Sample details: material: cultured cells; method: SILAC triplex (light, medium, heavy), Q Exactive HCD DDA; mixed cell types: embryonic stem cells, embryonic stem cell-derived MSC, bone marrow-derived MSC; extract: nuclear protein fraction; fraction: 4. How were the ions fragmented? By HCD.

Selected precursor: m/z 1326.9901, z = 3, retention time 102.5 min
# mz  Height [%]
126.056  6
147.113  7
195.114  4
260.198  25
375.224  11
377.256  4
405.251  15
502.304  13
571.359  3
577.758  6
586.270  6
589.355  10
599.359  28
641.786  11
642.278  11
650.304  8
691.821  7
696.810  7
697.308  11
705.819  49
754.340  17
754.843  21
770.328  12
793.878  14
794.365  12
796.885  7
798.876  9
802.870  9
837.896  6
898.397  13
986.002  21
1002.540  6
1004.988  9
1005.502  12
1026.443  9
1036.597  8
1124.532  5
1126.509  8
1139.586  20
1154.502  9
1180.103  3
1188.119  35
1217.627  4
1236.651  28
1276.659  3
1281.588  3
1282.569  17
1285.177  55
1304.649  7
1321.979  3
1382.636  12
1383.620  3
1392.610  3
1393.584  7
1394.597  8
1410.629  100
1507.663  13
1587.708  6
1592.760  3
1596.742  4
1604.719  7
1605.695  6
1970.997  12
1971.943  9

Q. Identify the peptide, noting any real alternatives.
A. (pyro)-QQQHHQQQQQQPPPPPIPANGQQASSQNEGLTIDLK
Assignment confidence: 0.99

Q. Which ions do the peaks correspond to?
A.
m/z 1410.629: b11
m/z 1285.177: y25^2
m/z 705.819: b11^2
m/z 1188.119: y23^2
m/z 599.359: internal PPPPPI
m/z 1236.651: y24^2
m/z 260.198: y2
m/z 754.843: b12^2 13C
m/z 986.002: y19^2
m/z 1139.586: y22^2
m/z 754.340: b12^2
m/z 1282.569: b10
m/z 405.251: internal PPPI
m/z 793.878: b13-H2O^2
m/z 1507.663: b12
m/z 898.397: b7
m/z 502.304: internal PPPPI
m/z 770.328: b6
m/z 1970.997: y19
m/z 1382.636: a11
m/z 794.365: b13-NH3^2
m/z 375.224: y3
m/z 642.278: b5
m/z 641.786: b10^2
m/z 697.308: b11-NH3^2
m/z 589.355: y5
m/z 1026.443: b8
m/z 802.870: b13^2
m/z 1004.988: b17^2
m/z 1154.502: b9
m/z 1394.597: b11-NH3 13C
m/z 1126.509: a9
m/z 1393.584: b11-NH3
m/z 1604.719: b13
m/z 696.810: b11-H2O^2
m/z 1304.649: y12
m/z 147.113: y1
m/z 1587.708: b13-NH3
m/z 577.758: b9^2
m/z 1002.540: y9
m/z 195.114: internal PP
m/z 1217.627: y11
m/z 1276.659: y25-NH3^2
m/z 1392.610: b11-H2O

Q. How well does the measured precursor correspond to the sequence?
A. Calculated m/z: 1326.9862; error: +2.9 ppm.

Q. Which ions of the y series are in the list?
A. y1, y2, y3, y5, y9, y11, y12, y19, y22, y23, y24 and y25.

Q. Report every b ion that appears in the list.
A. b5, b6, b7, b8, b9, b10, b11, b12, b13 and b17.